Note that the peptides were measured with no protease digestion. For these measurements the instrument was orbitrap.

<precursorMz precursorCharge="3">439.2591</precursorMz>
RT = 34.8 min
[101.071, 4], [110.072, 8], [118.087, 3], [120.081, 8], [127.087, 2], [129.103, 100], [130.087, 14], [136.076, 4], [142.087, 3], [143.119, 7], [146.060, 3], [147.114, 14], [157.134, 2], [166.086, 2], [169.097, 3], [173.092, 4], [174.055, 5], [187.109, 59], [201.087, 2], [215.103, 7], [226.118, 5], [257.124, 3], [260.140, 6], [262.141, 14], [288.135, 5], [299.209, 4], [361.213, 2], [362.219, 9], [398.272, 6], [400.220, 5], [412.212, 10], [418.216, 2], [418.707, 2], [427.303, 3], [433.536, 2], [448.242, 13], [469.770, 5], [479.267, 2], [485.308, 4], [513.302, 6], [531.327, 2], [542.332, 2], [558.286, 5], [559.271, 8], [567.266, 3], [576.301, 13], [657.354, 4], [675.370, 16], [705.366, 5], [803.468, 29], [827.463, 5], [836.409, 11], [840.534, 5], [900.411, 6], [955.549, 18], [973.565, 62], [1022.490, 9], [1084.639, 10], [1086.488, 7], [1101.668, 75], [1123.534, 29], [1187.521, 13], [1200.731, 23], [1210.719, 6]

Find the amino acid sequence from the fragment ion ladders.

Taking the precursor at m/z 439.2591 with its charge of 3+, we get a neutral mass of 1314.755 Da.

Starting from water plus a proton (19.018), the y series reads from the C-terminus:
y1 147.114: +128.096 = K
y2 262.141: +115.027 = D
y3 361.213: +99.072 = V
y4 448.242: +87.029 = S
y5 576.301: +128.059 = Q
y6 675.370: +99.069 = V
y7 803.468: +128.098 = K
y9 973.565: +170.097 = perhaps A + V, or G + L/I (order unknown)
y10 1101.668: +128.103 = K
y11 1200.731: +99.063 = V
Subtracting the last y ion from MH+: 115.03 = D

b ladder, read from the N-terminal end, beginning with a proton (1.007):
b2 215.103: +214.096 = perhaps D + V (order unknown)
b4 400.220: +185.117 = perhaps G + K (order unknown)
b5 513.302: +113.082 = L/I

Across the two ladders, b 400.220 to the complement of y 973.565: 57.01 = G

Calculated mass 1314.751 Da; matched peptide DVKGIKVQSVDK. Caveat: nothing in these steps tells L from I.

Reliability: confident, 99%
Fragment ions:
| m/z | ion |
|---|---|
| 147.114 | y1 +K |
| 262.141 | y2 +D |
| 361.213 | y3 +V |
| 448.242 | y4 +S |
| 576.301 | y5 +Q |
| 675.370 | y6 +V |
| 803.468 | y7 +K |
| 973.565 | y9 +GI |
| 1101.668 | y10 +K |
| 1200.731 | y11 +V |
| 215.103 | b2 +DV |
| 400.220 | b4 +KG |
| 513.302 | b5 +I |
| 129.103 | y1-18 |
| 130.087 | y1-17 |
| 558.286 | y5-18 |
| 559.271 | y5-17 |
| 657.354 | y6-18 |
| 1084.639 | y10-17 |
| 542.332 | y10-18^2 |
| 469.770 | b9-17^2 |
| 187.109 | a2 |
| 485.308 | a5 |
| 299.209 | int. KGI |
| 427.303 | int. KGIK |
| 101.071 | immonium Q |